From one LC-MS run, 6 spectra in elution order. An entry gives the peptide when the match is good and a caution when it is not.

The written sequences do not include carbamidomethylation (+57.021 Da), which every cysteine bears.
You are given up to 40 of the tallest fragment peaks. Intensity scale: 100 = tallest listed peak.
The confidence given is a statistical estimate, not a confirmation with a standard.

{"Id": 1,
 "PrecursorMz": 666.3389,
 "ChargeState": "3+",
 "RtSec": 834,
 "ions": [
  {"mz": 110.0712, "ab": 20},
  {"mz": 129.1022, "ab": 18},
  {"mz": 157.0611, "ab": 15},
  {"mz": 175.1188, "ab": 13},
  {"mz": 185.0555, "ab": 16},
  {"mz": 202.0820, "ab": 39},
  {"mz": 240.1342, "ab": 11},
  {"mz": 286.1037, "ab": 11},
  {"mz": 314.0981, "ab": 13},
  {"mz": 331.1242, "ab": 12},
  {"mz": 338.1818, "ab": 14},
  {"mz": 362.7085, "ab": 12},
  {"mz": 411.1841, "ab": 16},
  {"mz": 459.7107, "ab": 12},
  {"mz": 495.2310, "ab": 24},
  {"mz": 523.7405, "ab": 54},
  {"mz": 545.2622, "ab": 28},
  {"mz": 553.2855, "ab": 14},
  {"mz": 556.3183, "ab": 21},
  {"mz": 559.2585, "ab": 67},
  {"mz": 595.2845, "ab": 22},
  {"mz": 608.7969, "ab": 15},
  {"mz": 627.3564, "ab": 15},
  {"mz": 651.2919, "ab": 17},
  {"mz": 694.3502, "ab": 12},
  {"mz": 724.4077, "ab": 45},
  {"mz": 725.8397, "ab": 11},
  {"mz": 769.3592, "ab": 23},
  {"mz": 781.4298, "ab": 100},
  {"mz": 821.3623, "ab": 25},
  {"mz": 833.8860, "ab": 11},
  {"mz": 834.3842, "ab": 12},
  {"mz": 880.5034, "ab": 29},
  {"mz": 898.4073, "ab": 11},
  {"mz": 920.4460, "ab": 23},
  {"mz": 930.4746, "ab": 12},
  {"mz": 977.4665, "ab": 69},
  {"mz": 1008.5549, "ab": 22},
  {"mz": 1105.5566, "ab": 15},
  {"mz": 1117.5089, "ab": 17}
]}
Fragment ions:
| m/z | ion |
|---|---|
| 175.1188 | y1 +R |
| 556.3183 | y6 |
| 627.3564 | y7 +A |
| 724.4077 | y8 +P |
| 362.7085 | y8^2 |
| 781.4298 | y9 +G |
| 880.5034 | y10 +V |
| 1008.5549 | y12 +GA |
| 930.4746 | y21^2 |
| 651.2919 | b6 |
| 821.3623 | b8 +P(ox)G |
| 411.1841 | b8^2 |
| 459.7107 | b9^2 +P |
| 495.2310 | b10^2 +A |
| 523.7405 | b11^2 +G |
| 1117.5089 | b12 +A |
| 559.2585 | b12^2 |
| 608.7969 | b13^2 +V |
| 110.0712 | Imm-H |
Likeliest peptide: HGNRGEP(ox)GPAGAVGPAGAVGPR [medium]

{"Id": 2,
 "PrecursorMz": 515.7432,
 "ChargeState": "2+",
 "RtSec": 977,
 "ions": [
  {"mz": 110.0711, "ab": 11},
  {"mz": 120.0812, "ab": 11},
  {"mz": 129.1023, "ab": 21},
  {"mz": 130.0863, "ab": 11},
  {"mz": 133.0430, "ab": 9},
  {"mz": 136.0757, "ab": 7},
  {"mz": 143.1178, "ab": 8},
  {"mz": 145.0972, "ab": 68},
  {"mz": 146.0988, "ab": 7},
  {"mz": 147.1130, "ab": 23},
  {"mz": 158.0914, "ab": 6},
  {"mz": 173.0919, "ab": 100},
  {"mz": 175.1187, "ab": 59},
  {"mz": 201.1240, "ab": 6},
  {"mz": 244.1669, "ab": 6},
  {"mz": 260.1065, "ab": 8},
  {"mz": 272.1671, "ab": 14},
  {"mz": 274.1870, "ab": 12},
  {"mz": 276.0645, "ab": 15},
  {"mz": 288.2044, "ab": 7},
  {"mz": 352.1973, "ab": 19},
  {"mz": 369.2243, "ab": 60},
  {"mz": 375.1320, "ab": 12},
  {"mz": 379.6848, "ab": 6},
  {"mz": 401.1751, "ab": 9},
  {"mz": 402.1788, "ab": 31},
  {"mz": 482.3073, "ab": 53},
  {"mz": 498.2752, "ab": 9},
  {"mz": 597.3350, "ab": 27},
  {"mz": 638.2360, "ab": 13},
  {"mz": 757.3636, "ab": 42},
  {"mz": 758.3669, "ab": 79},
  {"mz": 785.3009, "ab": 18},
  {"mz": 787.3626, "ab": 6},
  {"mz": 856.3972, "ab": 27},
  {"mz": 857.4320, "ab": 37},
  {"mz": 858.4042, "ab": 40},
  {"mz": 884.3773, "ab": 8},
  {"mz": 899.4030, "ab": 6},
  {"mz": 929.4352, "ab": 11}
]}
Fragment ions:
| m/z | ion |
|---|---|
| 147.1130 | y1 +K |
| 787.3626 | y6 |
| 858.4042 | y7 +A |
| 929.4352 | y8 +A |
| 173.0919 | b2 +TA |
| 638.2360 | b6 |
| 785.3009 | b7 +F |
| 884.3773 | b8 +V |
| 129.1023 | y1-H2O |
| 130.0863 | y1-NH3 |
| 145.0972 | a2 |
| 120.0812 | Imm-F |
| 146.0988 | a2 M+1 |
Likeliest peptide: TAAENEFVK with a sodium ion in place of a proton (+21.982 Da); the site is not settled [fairly high]

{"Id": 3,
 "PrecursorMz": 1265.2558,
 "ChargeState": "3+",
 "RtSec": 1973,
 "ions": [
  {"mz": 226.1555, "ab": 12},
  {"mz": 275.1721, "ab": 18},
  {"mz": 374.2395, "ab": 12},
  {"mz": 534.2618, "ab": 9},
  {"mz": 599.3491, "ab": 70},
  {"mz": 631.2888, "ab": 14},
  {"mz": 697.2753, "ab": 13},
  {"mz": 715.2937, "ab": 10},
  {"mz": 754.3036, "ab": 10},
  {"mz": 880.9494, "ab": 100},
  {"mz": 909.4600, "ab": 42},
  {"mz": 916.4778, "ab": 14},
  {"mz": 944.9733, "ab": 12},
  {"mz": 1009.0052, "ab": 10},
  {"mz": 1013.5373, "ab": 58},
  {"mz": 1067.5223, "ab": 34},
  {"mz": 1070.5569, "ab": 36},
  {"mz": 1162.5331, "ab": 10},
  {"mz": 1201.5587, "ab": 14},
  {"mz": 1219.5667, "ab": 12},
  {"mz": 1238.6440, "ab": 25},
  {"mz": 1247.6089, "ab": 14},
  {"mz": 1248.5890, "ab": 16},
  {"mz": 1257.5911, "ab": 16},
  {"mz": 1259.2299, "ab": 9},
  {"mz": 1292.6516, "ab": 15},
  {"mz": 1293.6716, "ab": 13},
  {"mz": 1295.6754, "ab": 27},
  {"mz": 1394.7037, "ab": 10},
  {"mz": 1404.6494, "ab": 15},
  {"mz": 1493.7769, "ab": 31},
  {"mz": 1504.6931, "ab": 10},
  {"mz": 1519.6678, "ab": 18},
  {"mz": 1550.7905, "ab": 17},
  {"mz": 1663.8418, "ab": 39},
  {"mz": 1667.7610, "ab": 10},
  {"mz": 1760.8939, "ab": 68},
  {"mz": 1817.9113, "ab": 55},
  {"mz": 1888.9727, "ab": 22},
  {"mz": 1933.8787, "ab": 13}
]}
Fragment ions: nothing assigned
Likeliest peptide: none found

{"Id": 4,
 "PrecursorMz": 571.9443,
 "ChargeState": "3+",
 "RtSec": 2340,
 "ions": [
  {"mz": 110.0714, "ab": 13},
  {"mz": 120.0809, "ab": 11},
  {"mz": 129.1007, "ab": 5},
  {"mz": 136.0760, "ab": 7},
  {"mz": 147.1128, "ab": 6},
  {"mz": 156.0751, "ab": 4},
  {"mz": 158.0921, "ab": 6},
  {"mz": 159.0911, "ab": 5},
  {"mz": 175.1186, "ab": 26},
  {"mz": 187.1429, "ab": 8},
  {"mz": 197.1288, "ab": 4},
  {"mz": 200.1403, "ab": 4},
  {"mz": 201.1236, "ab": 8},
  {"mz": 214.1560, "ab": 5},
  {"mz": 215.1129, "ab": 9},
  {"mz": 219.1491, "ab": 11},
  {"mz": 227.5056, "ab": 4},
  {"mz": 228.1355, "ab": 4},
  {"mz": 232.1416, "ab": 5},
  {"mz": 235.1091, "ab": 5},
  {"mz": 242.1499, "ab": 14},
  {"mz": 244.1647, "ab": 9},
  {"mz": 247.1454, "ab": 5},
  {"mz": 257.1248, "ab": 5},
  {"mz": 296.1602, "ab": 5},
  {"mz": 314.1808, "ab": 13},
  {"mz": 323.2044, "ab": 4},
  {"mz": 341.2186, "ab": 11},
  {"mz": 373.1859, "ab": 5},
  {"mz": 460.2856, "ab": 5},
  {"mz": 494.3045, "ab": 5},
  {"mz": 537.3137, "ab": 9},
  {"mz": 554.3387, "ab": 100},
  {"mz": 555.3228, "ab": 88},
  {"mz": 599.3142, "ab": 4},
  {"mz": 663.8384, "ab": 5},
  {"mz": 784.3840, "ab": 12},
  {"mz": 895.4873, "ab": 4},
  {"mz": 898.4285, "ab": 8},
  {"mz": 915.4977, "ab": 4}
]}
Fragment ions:
| m/z | ion |
|---|---|
| 175.1186 | y1 +R |
| 460.2856 | y4 +TAL |
| 599.3142 | y11^2 |
| 663.8384 | y12^2 +E |
| 158.0921 | y1-NH3 |
| 915.4977 | y9-H2O |
| 110.0714 | Imm-H |
| 136.0760 | Imm-Y |
Likeliest peptide: YSHEEIAMATVTALR plus a sodium ion in place of a proton (+21.982 Da), site not determined [low]; or SLEAASEKYSEKEDK [very low]
The fragments do not clearly separate these candidates.

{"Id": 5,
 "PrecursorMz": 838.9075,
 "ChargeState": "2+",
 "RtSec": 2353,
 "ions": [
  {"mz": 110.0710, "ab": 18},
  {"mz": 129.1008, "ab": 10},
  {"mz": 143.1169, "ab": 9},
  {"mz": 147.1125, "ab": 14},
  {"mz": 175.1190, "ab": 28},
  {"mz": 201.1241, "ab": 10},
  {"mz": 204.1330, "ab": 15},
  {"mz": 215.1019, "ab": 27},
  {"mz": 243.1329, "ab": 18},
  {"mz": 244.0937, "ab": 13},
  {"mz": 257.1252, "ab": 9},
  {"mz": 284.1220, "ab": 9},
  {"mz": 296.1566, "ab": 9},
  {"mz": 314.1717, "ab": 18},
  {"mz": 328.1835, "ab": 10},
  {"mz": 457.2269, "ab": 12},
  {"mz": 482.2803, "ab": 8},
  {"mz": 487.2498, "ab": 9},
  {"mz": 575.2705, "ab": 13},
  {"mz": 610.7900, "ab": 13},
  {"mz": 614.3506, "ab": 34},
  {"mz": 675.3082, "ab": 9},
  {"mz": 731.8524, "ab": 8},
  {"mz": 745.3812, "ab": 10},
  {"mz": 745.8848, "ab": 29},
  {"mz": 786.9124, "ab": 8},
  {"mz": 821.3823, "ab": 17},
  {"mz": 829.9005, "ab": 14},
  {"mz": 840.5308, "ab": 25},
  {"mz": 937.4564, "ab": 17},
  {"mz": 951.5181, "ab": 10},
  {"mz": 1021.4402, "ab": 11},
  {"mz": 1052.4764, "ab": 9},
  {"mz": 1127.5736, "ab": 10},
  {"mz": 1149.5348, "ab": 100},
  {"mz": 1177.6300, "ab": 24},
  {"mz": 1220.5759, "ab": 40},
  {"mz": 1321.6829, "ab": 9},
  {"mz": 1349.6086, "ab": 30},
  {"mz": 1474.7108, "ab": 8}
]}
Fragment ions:
| m/z | ion |
|---|---|
| 147.1125 | y1 +K |
| 204.1330 | y2 +G |
| 487.2498 | y5 +GPE |
| 937.4564 | y9 |
| 1052.4764 | y10 +D |
| 1149.5348 | y11 +P |
| 575.2705 | y11^2 |
| 1220.5759 | y12 +A |
| 610.7900 | y12^2 |
| 1349.6086 | y13 +E |
| 675.3082 | y13^2 |
| 731.8524 | y14^2 +I |
| 215.1019 | b2 +VD |
| 328.1835 | b3 +I |
| 457.2269 | b4 +E |
| 129.1008 | y1-H2O |
| 829.9005 | precursor-H2O^2 |
| 201.1241 | int. SL |
| 243.1329 | int. IE |
| 284.1220 | int. APD |
| 296.1566 | int. IEA-H2O |
| 314.1717 | int. IEA |
Likeliest peptide: VDIEAPDVSLEGPEGK and a sodium ion in place of a proton (+21.982 Da), position not fixed by the fragments [fairly high]
Source protein: AHNAK nucleoprotein (AHNAK, A0A3Q1NE82)

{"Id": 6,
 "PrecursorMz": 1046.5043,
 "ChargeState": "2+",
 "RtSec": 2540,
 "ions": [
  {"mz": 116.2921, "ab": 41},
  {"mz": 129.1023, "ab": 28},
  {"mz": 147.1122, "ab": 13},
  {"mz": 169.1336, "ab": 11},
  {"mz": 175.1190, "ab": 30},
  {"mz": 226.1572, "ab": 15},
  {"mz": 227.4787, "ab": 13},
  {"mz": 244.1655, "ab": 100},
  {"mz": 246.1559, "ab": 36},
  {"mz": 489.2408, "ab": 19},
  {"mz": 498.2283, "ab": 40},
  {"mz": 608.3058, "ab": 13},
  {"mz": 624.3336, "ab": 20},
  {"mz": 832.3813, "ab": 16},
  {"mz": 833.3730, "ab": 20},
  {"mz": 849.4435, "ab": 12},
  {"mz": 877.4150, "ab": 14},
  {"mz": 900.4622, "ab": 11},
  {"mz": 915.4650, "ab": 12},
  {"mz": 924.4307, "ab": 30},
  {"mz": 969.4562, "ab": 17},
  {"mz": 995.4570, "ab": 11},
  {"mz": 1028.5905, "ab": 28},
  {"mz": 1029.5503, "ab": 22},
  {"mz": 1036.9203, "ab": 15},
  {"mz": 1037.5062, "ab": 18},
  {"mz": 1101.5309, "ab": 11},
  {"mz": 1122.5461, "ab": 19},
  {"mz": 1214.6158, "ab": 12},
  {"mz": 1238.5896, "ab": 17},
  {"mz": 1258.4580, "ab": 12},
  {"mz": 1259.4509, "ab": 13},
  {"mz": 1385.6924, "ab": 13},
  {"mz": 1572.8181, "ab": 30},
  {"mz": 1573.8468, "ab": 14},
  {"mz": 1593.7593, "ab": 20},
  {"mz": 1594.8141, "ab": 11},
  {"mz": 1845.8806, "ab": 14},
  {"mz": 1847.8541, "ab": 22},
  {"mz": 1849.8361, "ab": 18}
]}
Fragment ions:
| m/z | ion |
|---|---|
| 147.1122 | y1 +K |
| 244.1655 | y2 +P |
| 877.4150 | y7 |
| 1238.5896 | y10 +TFI |
| 1385.6924 | y11 +F |
| 1849.8361 | y15 |
| 1101.5309 | b9 |
| 1214.6158 | b10 +I |
| 1847.8541 | b15 |
| 924.4307 | b15^2 |
| 129.1023 | y1-H2O |
| 226.1572 | y2-H2O |
| 1037.5062 | precursor-NH3^2 |
Likeliest peptide: KIGDEYFTFITECKDPK picked at isotope +1 [fairly high]
Calculated mass: 2090.0030 Da; Matched intensity: 37%; Source protein: T-complex protein 1 subunit gamma (CCT3, Q3T0K2); Stretches of unproven order: K1-I2, G3-Y6, T8-F9, T11-D15

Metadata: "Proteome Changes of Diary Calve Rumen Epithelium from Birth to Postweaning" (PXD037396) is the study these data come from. The biological material was derived from Bos taurus. Conditions of this sample: strain: Holstein; material: rumen epithelium. Protein cleavage by trypsin. Acquisition: HCD on Q Exactive HF.